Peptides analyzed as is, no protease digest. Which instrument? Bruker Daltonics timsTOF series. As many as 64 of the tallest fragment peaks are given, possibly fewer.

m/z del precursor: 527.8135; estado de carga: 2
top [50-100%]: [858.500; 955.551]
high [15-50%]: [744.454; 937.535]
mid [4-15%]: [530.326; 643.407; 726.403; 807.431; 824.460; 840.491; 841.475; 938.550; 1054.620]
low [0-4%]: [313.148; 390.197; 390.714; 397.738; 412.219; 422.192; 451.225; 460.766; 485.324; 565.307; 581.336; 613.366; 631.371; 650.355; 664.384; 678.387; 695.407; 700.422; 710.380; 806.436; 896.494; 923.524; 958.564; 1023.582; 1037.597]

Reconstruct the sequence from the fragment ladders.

The precursor has m/z 527.8135 and charge 2+, which gives a neutral mass of 1053.612 Da.

y ladder (C-terminus first), start = water + proton (19.018):
y 530.326: +511.308 = a stretch of undetermined residues
y 643.407: +113.081 = L/I
y 744.454: +101.047 = T
y 858.500: +114.046 = N
y 955.551: +97.051 = P
The gap from the last y ion to the whole peptide (MH+) is 99.07, which corresponds to V

b ladder as read from the N-terminus, with a proton (1.007) as the base:
b 412.219: +411.212 = a stretch of undetermined residues
b 923.524: +511.305 = a stretch of undetermined residues
Step from the final b ion to the whole peptide (MH+ - H2O): 113.09 = L/I

The complement of y 530.326 lies 398.22 from b 923.524: a stretch of undetermined residues

What the steps support is VPNTL(398.22 Da)L; they leave the rest open. L stands for leucine or isoleucine, which have the same mass.

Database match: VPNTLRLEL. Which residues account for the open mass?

398.22: RLE, 398.228 by calculation
Whole peptide: calculated 1053.618 Da, measured 1053.612.

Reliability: confident, 99%
Assignments:
  313.148 int(PNT)
  397.738 b7²⁺
  412.219 b4
  530.326 y4
  643.407 y5
  664.384 b6-NH3
  695.407 int(PNTLRL)
  744.454 y6
  840.491 y7-H2O
  841.475 y7-NH3
  858.500 y7
  923.524 b8
  937.535 y8-H2O
  938.550 y8-H2O M+1
  955.551 y8
  1054.620 prec